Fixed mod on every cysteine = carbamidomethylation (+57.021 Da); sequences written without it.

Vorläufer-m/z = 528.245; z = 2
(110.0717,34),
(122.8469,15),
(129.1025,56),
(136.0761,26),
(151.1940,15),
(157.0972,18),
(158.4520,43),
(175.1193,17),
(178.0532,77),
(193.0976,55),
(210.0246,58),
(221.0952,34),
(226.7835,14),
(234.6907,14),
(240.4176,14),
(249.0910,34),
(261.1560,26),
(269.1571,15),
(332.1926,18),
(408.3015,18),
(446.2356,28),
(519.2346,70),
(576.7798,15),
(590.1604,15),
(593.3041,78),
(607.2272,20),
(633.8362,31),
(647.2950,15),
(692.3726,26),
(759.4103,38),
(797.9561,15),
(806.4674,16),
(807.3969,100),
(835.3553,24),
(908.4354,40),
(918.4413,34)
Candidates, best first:
* M[+15.9949]TDVFNANK (confidence 99%)
Cleavages seen: 6 of 8
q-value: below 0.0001
Protein: Lipoprotein-releasing system transmembrane protein LolE (lolE, P75958)
Organism: Escherichia coli
Assignments: 807.3969: y7, 593.3041: y5, 519.2346: p-H2O^2, 129.1025: y1-H2O, 221.0952: a2, 249.0910: b2, 446.2356: y4, 692.3726: y6, 261.1560: y2, 332.1926: y3

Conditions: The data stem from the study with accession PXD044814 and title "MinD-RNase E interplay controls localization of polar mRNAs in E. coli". Species of origin: Escherichia coli. Sample details: strain: chi1488 (minicell-producing); material: minicells (cell poles); extract: anti-GFP pull-down of MS2-GFP-bound RNA, on-bead tryptic digest. Protein digestion was performed with trypsin. The spectra were recorded on Q Exactive Plus. These are deconvoluted peaks, so an ion of higher charge, the precursor included, can appear at its 1+ m/z.